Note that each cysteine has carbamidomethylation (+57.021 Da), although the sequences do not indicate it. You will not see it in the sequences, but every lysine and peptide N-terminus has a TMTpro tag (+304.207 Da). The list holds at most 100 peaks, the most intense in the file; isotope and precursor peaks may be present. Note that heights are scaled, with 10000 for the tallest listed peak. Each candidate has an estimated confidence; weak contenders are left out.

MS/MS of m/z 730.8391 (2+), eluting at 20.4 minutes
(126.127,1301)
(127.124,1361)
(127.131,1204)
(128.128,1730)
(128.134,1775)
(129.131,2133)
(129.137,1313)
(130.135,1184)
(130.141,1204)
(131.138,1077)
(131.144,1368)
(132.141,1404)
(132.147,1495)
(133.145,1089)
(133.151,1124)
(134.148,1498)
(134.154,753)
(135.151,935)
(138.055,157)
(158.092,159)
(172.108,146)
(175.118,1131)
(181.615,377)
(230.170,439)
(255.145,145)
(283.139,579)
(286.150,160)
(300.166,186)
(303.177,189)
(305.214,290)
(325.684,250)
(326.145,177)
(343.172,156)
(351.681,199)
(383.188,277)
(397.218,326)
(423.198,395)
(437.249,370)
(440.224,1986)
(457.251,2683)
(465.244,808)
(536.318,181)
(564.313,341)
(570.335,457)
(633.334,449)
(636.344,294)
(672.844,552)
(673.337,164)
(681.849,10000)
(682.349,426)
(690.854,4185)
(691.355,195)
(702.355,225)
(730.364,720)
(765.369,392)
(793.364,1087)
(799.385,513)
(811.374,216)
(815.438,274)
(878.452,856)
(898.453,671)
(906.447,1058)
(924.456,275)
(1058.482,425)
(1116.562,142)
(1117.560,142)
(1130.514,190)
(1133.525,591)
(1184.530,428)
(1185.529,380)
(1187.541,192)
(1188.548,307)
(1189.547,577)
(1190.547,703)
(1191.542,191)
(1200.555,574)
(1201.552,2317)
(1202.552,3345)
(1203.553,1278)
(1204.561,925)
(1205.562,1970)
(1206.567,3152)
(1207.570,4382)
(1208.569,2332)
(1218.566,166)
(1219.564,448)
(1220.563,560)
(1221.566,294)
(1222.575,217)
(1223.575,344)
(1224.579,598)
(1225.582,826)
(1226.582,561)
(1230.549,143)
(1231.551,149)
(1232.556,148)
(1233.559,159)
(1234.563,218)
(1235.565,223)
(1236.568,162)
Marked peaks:
175.12	y1
303.18	y2
457.25	y4
570.34	y5
465.24	b1
564.31	b2
158.09	y1-NH3
286.15	y2-NH3
343.17	y3-NH3
440.22	y4-NH3
799.39	y7-H3PO4
898.45	y8-H3PO4
633.33	b3-H3PO4
793.36	b4-H3PO4
906.45	b5-H3PO4
437.25	a1
536.32	a2
681.85	parent-H3PO4²⁺
283.14	internal-PGQ
305.21	tag ion
126.13	reporter
127.12	reporter
127.13	reporter
128.13	reporter
128.13	reporter
129.13	reporter
129.14	reporter
130.14	reporter
130.14	reporter
131.14	reporter
131.14	reporter
132.14	reporter
132.15	reporter
133.15	reporter
133.15	reporter
134.15	reporter
134.15	reporter
135.15	reporter
682.35	parent-H3PO4²⁺ M+1
ID: CVS(+79.97)CLPGQR (99%)
Elemental formula: C50[13C]7H99N16[15N]2O20PS2
Theoretical neutral mass: 1459.6638 Da
Matched intensity: 54%
Backbone bonds with an ion: 6 of 8
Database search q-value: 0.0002
Source protein: Talin-1 (TLN1, Q9Y490)
Order not shown by the fragments: S3-C4, P6-G7

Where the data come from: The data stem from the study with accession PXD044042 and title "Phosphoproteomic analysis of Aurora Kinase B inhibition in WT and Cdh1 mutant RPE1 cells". The sample under study is from Homo sapiens. Experimental condition: strain: RPE1; material: cells; tmt mix: wild type and Cdh1 mutant, barasertib and untreated. For digestion, trypsin was used. Run on Orbitrap Eclipse, fragmented with HCD.